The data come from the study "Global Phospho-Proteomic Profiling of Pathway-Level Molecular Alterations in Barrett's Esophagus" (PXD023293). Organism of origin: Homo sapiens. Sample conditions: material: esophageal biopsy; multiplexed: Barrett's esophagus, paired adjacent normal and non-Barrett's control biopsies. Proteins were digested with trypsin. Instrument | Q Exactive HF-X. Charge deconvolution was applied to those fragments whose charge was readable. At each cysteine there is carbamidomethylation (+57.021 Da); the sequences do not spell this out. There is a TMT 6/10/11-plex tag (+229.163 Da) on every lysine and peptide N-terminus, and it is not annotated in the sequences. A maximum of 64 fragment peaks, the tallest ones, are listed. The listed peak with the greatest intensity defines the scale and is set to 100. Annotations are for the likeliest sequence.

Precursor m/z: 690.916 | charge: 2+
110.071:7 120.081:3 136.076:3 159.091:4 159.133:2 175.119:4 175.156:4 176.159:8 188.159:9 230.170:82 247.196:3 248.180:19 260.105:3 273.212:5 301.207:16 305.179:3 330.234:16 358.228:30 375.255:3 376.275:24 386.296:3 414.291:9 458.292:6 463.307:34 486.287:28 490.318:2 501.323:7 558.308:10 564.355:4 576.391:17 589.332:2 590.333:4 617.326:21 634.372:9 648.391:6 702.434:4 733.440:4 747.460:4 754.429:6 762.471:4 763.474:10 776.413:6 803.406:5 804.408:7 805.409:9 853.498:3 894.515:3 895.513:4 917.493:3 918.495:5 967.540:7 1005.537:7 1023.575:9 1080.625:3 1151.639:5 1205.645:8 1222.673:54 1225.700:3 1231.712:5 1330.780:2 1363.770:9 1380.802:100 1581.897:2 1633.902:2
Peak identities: 120.08 immonium F; 230.17 whole tag; 273.21 a(1); 301.21 b(1); 376.28 y(1); 386.30 a(2); 414.29 b(2); 490.32 y(2); 501.32 b(3); 634.37 y(4); 648.39 b(4); 733.44 y(5); 747.46 b(5); 967.54 y(7); 1080.63 y(8)
Rank 1: AISFVGSNK (almost certain)
Modified residues: only the fixed ones
Chemical formula: C57[13C]8H107N13[15N]2O17
Backbone bonds with an ion: 7 of 8
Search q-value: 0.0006
From protein: Methylmalonate-semialdehyde/malonate-semialdehyde dehydrogenase [acylating], mitochondrial (ALDH6A1, Q02252)
Position in protein: 256-264
Measured neutral mass: 1379.817 Da
Stretches of unproven order: G6-S7